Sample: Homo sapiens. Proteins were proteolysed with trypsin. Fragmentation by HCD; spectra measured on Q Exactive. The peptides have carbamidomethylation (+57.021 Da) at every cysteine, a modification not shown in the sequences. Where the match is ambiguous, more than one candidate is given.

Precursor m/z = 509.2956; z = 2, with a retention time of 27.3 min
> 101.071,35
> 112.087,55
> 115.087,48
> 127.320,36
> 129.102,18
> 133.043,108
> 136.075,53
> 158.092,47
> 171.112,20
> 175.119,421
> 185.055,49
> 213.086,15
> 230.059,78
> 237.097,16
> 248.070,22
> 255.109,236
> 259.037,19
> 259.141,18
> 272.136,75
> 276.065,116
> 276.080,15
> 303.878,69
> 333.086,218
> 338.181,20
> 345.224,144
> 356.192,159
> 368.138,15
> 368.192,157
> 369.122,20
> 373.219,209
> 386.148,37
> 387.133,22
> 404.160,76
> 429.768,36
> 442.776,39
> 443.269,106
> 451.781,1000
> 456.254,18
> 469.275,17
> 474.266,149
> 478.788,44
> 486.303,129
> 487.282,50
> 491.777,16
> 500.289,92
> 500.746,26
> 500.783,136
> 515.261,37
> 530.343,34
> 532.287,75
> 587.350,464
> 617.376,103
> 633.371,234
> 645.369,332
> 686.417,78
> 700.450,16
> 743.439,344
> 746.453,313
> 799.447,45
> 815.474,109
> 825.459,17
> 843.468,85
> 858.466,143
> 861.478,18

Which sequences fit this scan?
{"DRLFLPTR": "99%"}

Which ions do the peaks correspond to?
{"112.087": "R-NH3 immonium", "158.092": "y1-NH3", "175.119": "y1", "255.109": "b2-NH3", "259.141": "y2-NH3", "272.136": "b2", "356.192": "y3-NH3", "368.192": "b3-NH3", "373.219": "y3", "442.776": "y7-H2O^2", "443.269": "y7-NH3^2", "451.781": "y7^2", "469.275": "y4-NH3", "486.303": "y4", "500.289": "precursor-H2O^2", "500.783": "precursor-NH3^2", "515.261": "b4-NH3", "530.343": "int(RLFL)", "532.287": "b4", "617.376": "a5", "633.371": "y5", "645.369": "b5", "746.453": "y6", "815.474": "a7", "825.459": "b7-H2O", "843.468": "b7"}

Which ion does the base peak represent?
The peak at m/z 451.781 comes from y7^2, that is, the last 7 residues (RLFLPTR), charge 2+.

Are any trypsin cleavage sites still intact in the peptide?
missed=1; after R2.

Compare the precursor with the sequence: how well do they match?
Theory gives m/z 509.2956; the error is then -0.1 ppm.